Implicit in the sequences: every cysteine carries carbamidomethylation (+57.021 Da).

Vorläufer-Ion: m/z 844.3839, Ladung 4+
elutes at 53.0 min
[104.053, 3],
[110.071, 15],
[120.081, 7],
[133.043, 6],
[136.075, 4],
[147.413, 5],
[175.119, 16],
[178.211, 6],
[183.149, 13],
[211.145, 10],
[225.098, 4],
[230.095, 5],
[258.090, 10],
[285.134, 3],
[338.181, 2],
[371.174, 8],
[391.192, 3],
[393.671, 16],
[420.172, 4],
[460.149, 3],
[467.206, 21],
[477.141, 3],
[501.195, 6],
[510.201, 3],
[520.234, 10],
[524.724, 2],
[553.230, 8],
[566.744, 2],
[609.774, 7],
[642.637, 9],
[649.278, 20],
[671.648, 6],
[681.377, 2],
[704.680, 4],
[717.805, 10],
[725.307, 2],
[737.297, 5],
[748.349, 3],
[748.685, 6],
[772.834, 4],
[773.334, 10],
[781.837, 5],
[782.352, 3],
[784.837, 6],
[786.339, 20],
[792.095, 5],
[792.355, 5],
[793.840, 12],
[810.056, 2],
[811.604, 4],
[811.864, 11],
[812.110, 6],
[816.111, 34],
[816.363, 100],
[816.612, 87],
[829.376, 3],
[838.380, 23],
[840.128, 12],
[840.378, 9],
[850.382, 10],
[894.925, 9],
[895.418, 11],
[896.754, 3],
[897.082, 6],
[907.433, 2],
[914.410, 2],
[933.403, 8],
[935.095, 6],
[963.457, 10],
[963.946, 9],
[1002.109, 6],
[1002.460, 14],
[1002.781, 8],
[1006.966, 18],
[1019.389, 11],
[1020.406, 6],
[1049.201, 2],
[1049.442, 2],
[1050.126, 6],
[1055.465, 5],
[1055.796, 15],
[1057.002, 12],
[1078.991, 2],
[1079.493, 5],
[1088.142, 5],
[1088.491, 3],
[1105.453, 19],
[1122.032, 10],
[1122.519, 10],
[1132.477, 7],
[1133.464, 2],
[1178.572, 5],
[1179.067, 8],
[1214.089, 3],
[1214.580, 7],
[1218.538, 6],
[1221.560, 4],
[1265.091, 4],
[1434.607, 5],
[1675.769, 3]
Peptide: LPCSDNCTALMVSHILQSELGDFHEETDR
Confidence: 99%
Next best: none
Mods: only the fixed ones | Chemical formula: C140H220N40O51S3 | Calculated mass: 3373.5013 Da | Error: +1.5 ppm | Precursor neutral mass: 3373.506 Da
What each peak is:
- 175.119: y1
- 391.192: y3
- 520.234: y4
- 649.278: y5
- 786.339: y6
- 393.671: y6++
- 933.403: y7
- 467.206: y7++
- 524.724: y8++
- 1105.453: y9
- 553.230: y9++
- 1218.538: y10
- 609.774: y10++
- 1434.607: y12
- 717.805: y12++
- 781.837: y13++
- 1675.769: y14
- 838.380: y14++
- 894.925: y15++
- 963.457: y16++
- 642.637: y16+++
- 1006.966: y17++
- 671.648: y17+++
- 704.680: y18+++
- 1122.032: y19++
- 748.349: y19+++
- 1178.572: y20++
- 1214.089: y21++
- 896.754: y23+++
- 1002.109: y26+++
- 1055.465: y27+++
- 816.111: y28++++
- 211.145: b2
- 371.174: b3
- 1019.389: b9
- 1132.477: b10
- 793.840: b14++
- 850.382: b15++
- 1078.991: b19++
- 1221.560: b22++
- 772.834: y13-H2O++
- 773.334: y13-NH3++
- 829.376: y14-H2O++
- 784.837: b14-H2O++
- 183.149: a2
- 840.128: precursor-NH3++++
- 225.098: int SH
- 230.095: int PC-CO
- 258.090: int PC
- 285.134: int FH
- 338.181: int SHI
- 460.149: int PCSD
- 477.141: int CSDN
- 104.053: imm(M)
- 110.071: imm(H)
- 120.081: imm(F)
- 133.043: imm(C(cam))
- 748.685: y19+++ 13C
- 782.352: y13++ 13C
- 816.363: y28++++ 13C
- 816.612: y28++++ 13C2
- 840.378: precursor-NH3++++ 13C
- 895.418: y15++ 13C
- 897.082: y23+++ 13C
- 963.946: y16++ 13C
- 1002.460: y26+++ 13C
- 1002.781: y26+++ 13C2
- 1020.406: b9 13C
- 1055.796: y27+++ 13C
- 1079.493: b19++ 13C
- 1122.519: y19++ 13C
- 1133.464: b10 13C
- 1179.067: y20++ 13C
- 1214.580: y21++ 13C

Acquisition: Sample conditions: run type: standard; material: synthetic tryptic peptide pool. Which instrument and fragmentation? Orbitrap Fusion ETD and HCD. No biological sample was used; the peptides were synthesised.